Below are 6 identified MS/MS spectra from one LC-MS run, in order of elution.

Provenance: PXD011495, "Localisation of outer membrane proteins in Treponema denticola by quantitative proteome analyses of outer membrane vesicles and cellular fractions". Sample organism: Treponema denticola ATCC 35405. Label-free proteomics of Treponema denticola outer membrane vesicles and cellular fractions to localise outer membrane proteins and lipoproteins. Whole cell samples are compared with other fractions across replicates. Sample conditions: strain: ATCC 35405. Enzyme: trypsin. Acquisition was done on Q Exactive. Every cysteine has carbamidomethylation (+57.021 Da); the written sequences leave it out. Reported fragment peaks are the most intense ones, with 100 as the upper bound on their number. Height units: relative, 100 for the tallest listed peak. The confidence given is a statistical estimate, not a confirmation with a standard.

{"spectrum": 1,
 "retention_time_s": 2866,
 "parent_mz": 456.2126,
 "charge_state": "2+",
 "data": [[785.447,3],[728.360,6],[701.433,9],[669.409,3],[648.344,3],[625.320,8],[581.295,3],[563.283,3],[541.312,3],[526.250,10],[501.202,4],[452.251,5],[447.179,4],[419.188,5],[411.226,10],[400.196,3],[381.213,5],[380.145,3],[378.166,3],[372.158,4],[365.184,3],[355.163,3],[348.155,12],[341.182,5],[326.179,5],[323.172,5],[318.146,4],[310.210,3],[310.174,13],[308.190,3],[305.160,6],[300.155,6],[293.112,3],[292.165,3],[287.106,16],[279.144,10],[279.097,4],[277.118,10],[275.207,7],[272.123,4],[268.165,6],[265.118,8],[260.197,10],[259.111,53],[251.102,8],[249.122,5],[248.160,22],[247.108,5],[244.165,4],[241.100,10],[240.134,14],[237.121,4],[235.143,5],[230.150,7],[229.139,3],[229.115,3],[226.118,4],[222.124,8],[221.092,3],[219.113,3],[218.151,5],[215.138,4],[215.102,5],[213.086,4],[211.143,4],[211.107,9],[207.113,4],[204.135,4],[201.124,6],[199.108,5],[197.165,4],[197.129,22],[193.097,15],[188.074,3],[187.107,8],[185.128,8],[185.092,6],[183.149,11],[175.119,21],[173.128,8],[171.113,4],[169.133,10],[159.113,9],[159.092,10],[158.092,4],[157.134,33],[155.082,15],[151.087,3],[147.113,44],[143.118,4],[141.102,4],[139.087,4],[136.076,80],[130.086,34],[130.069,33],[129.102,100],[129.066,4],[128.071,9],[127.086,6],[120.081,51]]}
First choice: [Delta:H(2)C(2)]-EMVDYTK
Chance of being right: 90%
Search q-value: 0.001; Measured neutral mass: 910.411 Da
Identified fragments: y1 at 147.11, y2 at 248.16, y3 at 411.23, y4 at 526.25, y5 at 625.32, b2 at 287.11, b4 at 501.20, y1-H2O at 129.10, y1-NH3 at 130.09, y2-H2O at 230.15, a1 at 128.07, a2 at 259.11, internal VDY at 378.17, internal DYT at 380.15, immonium Y at 136.08

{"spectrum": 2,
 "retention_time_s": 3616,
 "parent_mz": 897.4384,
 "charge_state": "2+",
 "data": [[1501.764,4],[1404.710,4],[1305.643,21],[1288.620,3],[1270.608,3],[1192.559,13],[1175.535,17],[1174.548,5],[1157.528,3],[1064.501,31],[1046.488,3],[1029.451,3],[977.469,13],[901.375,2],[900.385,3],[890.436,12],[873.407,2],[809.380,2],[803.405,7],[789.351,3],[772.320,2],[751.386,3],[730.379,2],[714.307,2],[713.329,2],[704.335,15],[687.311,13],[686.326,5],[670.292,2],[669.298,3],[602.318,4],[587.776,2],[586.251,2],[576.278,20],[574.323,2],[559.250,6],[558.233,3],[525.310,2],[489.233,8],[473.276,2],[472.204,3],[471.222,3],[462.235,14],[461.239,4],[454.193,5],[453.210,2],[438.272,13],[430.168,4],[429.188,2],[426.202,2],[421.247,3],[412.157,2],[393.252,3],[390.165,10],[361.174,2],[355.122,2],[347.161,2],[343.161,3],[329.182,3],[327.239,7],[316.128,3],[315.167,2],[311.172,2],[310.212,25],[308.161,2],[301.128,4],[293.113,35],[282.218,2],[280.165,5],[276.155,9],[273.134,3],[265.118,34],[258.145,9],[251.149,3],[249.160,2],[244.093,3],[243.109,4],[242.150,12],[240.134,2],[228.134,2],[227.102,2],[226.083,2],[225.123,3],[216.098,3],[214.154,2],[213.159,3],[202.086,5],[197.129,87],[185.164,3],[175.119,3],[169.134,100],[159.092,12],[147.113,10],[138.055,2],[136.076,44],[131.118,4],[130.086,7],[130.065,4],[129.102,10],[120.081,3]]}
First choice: YEPVLQSSSVQNWEK
Chance of being right: 99%
Chemical formula: C80H120N20O27; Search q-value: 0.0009; Measured neutral mass: 1792.862 Da; Peptide ends: one end was not made by the enzyme
Identified fragments: y1 at 147.11, y2 at 276.16, y3 at 462.24, y4 at 576.28, y5 at 704.34, y6 at 803.41, y7 at 890.44, y8 at 977.47, y9 at 1064.50, y10 at 1192.56, y11 at 1305.64, y12 at 1404.71, y13 at 1501.76, y13²⁺ at 751.39, b2 at 293.11, b3 at 390.17, b4 at 489.23, b5 at 602.32, b6 at 730.38, y1-H2O at 129.10, y1-NH3 at 130.09, y2-H2O at 258.15, y4-NH3 at 559.25, y5-H2O at 686.33, y5-NH3 at 687.31, y7-NH3 at 873.41, y9-H2O at 1046.49, y10-H2O at 1174.55, y10-NH3 at 1175.54, y10-H2O²⁺ at 587.78, y11-NH3 at 1288.62, b4-H2O at 471.22, a2 at 265.12, a4 at 461.24, a5 at 574.32, internal PV-CO at 169.13, internal VL-CO at 185.16, internal PV at 197.13, internal VL at 213.16, internal LQ-CO at 214.15, internal QS at 216.10, internal EP at 227.10, internal VQ at 228.13, internal LQ at 242.15, internal QN at 243.11, internal NW-CO at 273.13, internal NW at 301.13, internal PVL at 310.21, internal LQS-H2O at 311.17, internal SVQ at 315.17, internal WE at 316.13, internal LQS at 329.18, internal SSSV at 361.17, internal QNW at 429.19, internal PVLQ at 438.27, internal QNWE at 558.23, immonium Y at 136.08, immonium W at 159.09

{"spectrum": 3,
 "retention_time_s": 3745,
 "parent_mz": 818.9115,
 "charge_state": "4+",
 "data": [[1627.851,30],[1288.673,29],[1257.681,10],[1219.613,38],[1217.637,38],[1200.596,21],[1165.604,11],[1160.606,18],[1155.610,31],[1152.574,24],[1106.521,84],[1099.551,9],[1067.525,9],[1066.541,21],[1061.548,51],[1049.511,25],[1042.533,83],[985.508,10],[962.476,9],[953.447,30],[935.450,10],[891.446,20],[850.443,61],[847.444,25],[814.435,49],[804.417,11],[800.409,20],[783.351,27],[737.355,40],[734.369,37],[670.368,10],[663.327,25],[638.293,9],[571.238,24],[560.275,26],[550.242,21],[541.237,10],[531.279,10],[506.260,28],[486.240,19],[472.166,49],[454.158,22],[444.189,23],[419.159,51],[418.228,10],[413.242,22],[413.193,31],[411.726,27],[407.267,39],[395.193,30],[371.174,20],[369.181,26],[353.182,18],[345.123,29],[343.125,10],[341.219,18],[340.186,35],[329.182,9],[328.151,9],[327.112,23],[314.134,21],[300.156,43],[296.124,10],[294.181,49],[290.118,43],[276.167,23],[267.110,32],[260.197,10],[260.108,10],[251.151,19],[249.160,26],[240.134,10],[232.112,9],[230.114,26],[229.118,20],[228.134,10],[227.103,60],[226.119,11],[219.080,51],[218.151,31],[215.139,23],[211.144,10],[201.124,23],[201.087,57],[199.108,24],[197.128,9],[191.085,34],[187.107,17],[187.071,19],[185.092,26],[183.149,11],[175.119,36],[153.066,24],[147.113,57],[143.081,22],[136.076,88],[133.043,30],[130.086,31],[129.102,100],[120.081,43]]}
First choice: HEKQDVIPSCVYSTPEIAGVGLSEKEAEAK with an M+1 precursor
Chance of being right: 99%
Chemical formula: C141H227N37O50S; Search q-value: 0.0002; Measured neutral mass: 3271.617 Da (M+1 peak)
Identified fragments: y1 at 147.11, y2 at 218.15, y4 at 418.23, y7 at 804.42, y8 at 891.45, y10 at 1061.55, y10²⁺ at 531.28, y11 at 1160.61, y12 at 1217.64, y13 at 1288.67, y16 at 1627.85, y16²⁺ at 814.44, b2 at 267.11, b5 at 638.29, b6 at 737.36, b6²⁺ at 369.18, b7 at 850.44, b12³⁺ at 486.24, y1-H2O at 129.10, y1-NH3 at 130.09, y2-NH3 at 201.12, y3-H2O at 329.18, y12-NH3 at 1200.60, internal AGV at 228.13, internal PSC-H2O at 327.11, internal TPE at 328.15, internal PEI at 340.19, internal IAGV at 341.22, internal PSC at 345.12, internal PSCV at 444.19, immonium C(cam) at 133.04, immonium Y at 136.08

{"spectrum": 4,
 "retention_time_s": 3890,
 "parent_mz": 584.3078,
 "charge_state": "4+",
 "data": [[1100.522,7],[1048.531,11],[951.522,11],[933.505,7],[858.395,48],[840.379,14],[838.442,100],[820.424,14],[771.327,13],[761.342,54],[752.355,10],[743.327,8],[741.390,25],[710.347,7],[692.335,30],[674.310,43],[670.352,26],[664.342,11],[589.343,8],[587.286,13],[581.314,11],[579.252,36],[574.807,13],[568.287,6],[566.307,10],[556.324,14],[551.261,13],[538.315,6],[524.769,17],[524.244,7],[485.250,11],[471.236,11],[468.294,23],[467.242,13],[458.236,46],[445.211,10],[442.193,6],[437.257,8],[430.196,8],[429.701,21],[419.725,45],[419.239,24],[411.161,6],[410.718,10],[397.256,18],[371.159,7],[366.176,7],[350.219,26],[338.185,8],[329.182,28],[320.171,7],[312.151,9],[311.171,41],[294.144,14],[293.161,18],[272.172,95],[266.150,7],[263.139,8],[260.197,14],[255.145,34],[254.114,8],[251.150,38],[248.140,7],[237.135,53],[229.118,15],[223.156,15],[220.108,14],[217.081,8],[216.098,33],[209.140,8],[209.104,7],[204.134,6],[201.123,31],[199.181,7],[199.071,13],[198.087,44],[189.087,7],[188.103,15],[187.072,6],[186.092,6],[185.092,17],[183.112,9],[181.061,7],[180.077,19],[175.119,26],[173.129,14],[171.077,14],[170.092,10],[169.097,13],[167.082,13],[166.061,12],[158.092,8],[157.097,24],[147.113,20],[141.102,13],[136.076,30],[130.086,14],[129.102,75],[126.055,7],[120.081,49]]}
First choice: KFTAKEDIDLLSIPSSEGEPR with an M+2 precursor
Chance of being right: 99%
Chemical formula: C102H166N26O36; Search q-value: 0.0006; Measured neutral mass: 2333.202 Da (M+2 peak)
Identified fragments: y1 at 175.12, y2 at 272.17, y4 at 458.24, y5²⁺ at 294.14, y6 at 674.31, y7 at 761.34, y8 at 858.40, y8²⁺ at 429.70, b7 at 820.42, b7²⁺ at 410.72, b8 at 933.51, b9 at 1048.53, b9²⁺ at 524.77, b10²⁺ at 581.31, y1-NH3 at 158.09, y2-NH3 at 255.15, y7-H2O at 743.33, y8-H2O at 840.38, internal AKE-H2O at 311.17, internal AKE at 329.18, immonium F at 120.08

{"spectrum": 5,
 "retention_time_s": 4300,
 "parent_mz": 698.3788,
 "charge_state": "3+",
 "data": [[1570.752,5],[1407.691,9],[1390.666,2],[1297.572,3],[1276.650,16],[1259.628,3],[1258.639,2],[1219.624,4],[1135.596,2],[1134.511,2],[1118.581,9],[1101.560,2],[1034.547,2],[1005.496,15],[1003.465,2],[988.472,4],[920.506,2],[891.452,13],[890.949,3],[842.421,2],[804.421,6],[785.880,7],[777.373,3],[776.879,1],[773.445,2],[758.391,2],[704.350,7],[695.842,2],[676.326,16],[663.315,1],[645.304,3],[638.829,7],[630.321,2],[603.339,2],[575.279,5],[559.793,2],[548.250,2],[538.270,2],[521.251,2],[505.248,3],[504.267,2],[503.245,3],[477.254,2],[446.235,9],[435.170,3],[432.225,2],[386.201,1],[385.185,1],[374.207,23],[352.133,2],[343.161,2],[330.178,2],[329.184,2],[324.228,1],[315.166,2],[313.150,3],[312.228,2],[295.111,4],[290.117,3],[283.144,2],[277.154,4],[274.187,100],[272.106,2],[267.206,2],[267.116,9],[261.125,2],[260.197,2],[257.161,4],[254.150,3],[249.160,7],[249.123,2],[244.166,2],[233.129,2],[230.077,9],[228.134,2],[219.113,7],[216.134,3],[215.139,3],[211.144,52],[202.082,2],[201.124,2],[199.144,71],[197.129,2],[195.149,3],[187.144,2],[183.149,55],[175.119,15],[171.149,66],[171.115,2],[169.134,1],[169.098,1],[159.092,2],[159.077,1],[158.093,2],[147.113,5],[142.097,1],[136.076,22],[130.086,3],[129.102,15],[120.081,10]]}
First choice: VVIPLYMGTLNSKTEGDVR with an M+1 precursor
Chance of being right: 99%
Chemical formula: C92H154N24O29S; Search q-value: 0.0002; Measured neutral mass: 2092.115 Da (M+1 peak)
Identified fragments: y1 at 175.12, y2 at 274.19, y4 at 446.24, y5 at 575.28, y6 at 676.33, y7 at 804.42, y8 at 891.45, y9 at 1005.50, y10 at 1118.58, y10²⁺ at 559.79, y11 at 1219.62, y12 at 1276.65, y12²⁺ at 638.83, y13 at 1407.69, y13²⁺ at 704.35, y14 at 1570.75, y14²⁺ at 785.88, y15²⁺ at 842.42, y16²⁺ at 890.95, b2 at 199.14, b3 at 312.23, y1-NH3 at 158.09, y2-NH3 at 257.16, y9-NH3 at 988.47, y10-NH3 at 1101.56, y12-H2O at 1258.64, y12-NH3 at 1259.63, y13-NH3 at 1390.67, y13-NH3²⁺ at 695.84, y14-H2O²⁺ at 776.88, y14-NH3²⁺ at 777.37, a2 at 171.15, internal GT at 159.08, internal IP-CO at 183.15, internal TL-CO at 187.14, internal TL-H2O at 197.13, internal NS at 202.08, internal IP at 211.14, internal TL at 215.14, internal SK at 216.13, internal LN at 228.13, internal LY-CO at 249.16, internal YM-CO at 267.12, internal MGT-H2O at 272.11, internal LY at 277.15, internal MGT at 290.12, internal YM at 295.11, internal LNS at 315.17, internal IPL at 324.23, internal TLN at 329.18, internal NSK at 330.18, internal YMG at 352.13, internal PLY at 374.21, internal GTLN at 386.20, internal PLYM at 505.25, internal PLYMGT at 663.32, immonium Y at 136.08

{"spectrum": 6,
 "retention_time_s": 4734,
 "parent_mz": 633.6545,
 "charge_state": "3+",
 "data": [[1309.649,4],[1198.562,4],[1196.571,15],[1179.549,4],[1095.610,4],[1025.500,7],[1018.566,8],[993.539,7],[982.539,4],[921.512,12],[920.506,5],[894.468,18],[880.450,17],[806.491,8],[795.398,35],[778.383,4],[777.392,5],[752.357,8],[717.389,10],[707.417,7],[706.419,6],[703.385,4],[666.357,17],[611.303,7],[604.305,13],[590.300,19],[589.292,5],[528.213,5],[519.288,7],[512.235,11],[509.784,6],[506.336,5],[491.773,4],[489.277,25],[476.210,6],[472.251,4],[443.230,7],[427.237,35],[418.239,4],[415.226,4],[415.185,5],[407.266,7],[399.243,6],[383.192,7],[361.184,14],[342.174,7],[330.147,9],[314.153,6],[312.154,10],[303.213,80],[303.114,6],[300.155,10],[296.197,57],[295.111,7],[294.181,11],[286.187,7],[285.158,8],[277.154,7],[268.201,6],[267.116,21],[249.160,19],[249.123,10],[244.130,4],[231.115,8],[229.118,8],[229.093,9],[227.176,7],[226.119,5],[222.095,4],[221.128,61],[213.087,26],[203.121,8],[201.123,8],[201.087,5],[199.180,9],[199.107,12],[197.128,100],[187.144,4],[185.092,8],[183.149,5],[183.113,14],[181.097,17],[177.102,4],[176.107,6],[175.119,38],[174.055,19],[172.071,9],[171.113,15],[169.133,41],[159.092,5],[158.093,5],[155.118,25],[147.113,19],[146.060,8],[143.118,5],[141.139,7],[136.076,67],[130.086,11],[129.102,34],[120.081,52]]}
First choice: [Delta:H(2)C(2)]-IGVMYLGNMVEFTDKR
Chance of being right: 90%
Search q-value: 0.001; Measured neutral mass: 1897.942 Da
Identified fragments: y1 at 175.12, y2 at 303.21, y3 at 418.24, y4 at 519.29, y5 at 666.36, y6 at 795.40, y7 at 894.47, y8 at 1025.50, y10 at 1196.57, y11 at 1309.65, b2 at 197.13, b3 at 296.20, b4 at 427.24, b5 at 590.30, b6 at 703.39, y1-NH3 at 158.09, y2-NH3 at 286.19, y6-H2O at 777.39, y10-NH3 at 1179.55, a2 at 169.13, a3 at 268.20, a4 at 399.24, internal LG-CO at 143.12, internal LG at 171.11, internal GN at 172.07, internal VE-CO at 201.12, internal VM-CO at 203.12, internal FT-CO at 221.13, internal VE at 229.12, internal VM at 231.12, internal DK at 244.13, internal FT at 249.12, internal YL-CO at 249.16, internal MY-CO at 267.12, internal YL at 277.15, internal MY at 295.11, internal GNM at 303.11, immonium F at 120.08, immonium Y at 136.08